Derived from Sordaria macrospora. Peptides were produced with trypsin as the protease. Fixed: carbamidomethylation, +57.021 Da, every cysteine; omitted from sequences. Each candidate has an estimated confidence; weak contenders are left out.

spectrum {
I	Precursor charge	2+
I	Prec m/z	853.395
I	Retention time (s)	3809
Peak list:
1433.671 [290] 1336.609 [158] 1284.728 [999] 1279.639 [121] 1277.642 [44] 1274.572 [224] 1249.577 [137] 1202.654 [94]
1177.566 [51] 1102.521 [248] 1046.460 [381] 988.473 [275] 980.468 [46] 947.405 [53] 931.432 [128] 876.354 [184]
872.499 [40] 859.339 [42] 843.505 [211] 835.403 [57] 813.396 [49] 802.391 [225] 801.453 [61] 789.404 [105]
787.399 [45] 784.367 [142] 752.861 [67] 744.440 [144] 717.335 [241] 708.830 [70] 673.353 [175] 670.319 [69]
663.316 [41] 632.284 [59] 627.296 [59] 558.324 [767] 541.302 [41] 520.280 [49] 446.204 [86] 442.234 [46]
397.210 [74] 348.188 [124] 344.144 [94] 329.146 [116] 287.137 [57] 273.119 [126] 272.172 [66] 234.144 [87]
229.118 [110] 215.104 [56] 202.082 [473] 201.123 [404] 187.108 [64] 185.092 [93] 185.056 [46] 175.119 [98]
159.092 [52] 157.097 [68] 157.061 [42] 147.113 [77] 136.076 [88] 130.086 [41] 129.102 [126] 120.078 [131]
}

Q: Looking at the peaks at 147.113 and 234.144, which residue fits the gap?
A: The separation is 87.031, consistent with serine (S) at residue mass 87.032.

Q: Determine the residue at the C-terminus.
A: Lysine, i.e. K.

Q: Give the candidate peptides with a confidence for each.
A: SNAPSFNWEDPLNSK
Reliability: almost certain, 99%

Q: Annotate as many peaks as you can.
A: 129.102 (y1-H2O) | 130.086 (y1-NH3) | 147.113 (y1) | 157.097 (int(PS-CO)) | 159.092 (W immonium) | 185.056 (b2-NH3) | 185.092 (int(PS)) | 202.082 (b2) | 234.144 (y2) | 273.119 (b3) | 348.188 (y3) | 446.204 (int(PSFN)) | 541.302 (y5-NH3) | 558.324 (y5) | 632.284 (int(PSFNW)) | 673.353 (y6) | 708.830 (y12-NH3(2+)) | 717.335 (y12(2+)) | 752.861 (y13(2+)) | 802.391 (y7) | 988.473 (y8) | 1102.521 (y9) | 1249.577 (y10) | 1336.609 (y11) | 1433.671 (y12)